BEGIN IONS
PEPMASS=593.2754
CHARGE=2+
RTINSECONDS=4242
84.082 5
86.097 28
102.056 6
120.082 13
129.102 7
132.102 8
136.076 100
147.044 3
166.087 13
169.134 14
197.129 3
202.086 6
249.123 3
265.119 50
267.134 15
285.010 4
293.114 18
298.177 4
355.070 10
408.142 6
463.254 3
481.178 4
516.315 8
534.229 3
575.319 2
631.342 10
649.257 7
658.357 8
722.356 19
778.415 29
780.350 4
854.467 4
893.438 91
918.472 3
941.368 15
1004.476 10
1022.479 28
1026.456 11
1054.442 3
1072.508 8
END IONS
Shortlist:
- YEDFDRDLI (very strong)
Modified residues: none | Chemical formula: C53H76N12O19 | Theoretical neutral mass: 1184.5350 Da | Precursor mass error: +1.1 ppm | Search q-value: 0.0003 | From protein: Neutrophil collagenase (MMP8, P22894) | Protein positions: 333-341 | Protein's organism: Homo sapiens | Measured neutral mass: 1184.536 Da
Peaks accounted for:
- Imm-L/I, 86.097
- Imm-E, 102.056
- Imm-F, 120.082
- y1, 132.102
- Imm-Y, 136.076
- a2, 265.119
- b2, 293.114
- b3, 408.142
- y4, 516.315
- internal-DFDR, 534.229
- y5, 631.342
- y6, 778.415
- y7, 893.438
- b7, 941.368
- y8-H2O, 1004.476
- y8, 1022.479
- a8, 1026.456
- b8, 1054.442

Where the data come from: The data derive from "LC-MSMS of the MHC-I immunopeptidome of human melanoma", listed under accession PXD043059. Species: Homo sapiens. Sample details: extract: MHC class I immunoprecipitated peptides. Note that the peptides were measured with no protease digestion. MS used: orbitrap.